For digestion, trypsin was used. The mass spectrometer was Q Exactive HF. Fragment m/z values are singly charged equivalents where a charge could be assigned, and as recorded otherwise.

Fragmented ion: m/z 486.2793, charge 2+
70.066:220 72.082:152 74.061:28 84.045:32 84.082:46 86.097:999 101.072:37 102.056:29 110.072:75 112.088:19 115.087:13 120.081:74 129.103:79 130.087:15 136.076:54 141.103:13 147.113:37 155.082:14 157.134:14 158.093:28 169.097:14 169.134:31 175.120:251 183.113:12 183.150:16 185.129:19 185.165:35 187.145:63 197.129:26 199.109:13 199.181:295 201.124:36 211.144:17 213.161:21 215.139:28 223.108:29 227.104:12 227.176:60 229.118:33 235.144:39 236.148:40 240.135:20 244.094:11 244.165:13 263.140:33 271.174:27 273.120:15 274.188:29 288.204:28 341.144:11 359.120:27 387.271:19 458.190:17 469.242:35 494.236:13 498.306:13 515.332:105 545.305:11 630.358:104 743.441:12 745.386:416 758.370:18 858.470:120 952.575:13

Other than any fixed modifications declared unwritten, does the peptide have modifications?
None.

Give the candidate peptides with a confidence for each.
1) LLDDQVLR | 99%

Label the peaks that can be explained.
immonium L/I at 86.097 | y6 at 745.386 | a2 at 199.181 | y1 at 175.120 | immonium V at 72.082 | y7 at 858.470 | y4 at 515.332 | y5 at 630.358 | b2 at 227.176 | immonium Q at 101.072 | int LD-CO at 201.124 | int VL-CO at 185.165 | int LD at 229.118 | immonium Q-NH3 at 84.045 | y1-NH3 at 158.093 | y2 at 288.204 | int DDQ at 359.120 | y2-NH3 at 271.174 | int VL at 213.161 | y3 at 387.271 | immonium R-NH3 at 112.088 | int DDQV at 458.190 | y4-NH3 at 498.306 | int DQ at 244.094

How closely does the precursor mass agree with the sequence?
Using the theoretical m/z of 486.2796, one obtains an error of -0.7 ppm.